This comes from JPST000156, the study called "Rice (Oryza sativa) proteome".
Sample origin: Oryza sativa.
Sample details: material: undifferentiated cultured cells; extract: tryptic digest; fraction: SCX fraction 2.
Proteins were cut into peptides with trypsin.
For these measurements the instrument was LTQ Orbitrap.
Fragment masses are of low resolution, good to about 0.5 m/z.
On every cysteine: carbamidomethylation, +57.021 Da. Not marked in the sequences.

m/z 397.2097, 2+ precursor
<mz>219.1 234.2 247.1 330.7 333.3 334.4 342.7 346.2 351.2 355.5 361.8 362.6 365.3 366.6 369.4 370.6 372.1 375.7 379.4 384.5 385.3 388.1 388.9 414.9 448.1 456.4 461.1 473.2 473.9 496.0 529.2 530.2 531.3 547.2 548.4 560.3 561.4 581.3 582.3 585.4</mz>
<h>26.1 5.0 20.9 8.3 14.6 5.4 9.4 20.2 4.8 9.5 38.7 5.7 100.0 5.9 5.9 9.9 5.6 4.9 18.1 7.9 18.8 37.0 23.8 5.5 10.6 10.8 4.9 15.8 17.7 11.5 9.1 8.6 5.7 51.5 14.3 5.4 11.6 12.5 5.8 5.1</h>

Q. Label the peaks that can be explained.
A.
  234.2 y2
  333.3 y3
  448.1 y4
  547.2 y5
  247.1 b2
  346.2 b3
  461.1 b4
  560.3 b5
  219.1 a2
  388.1 p-H2O++
  548.4 y5 M+1

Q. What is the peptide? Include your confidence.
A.
1) M[Oxidation]VVDVSK [98%]

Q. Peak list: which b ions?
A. b2, b3, b4 and b5.

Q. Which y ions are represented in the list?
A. y2, y3, y4 and y5.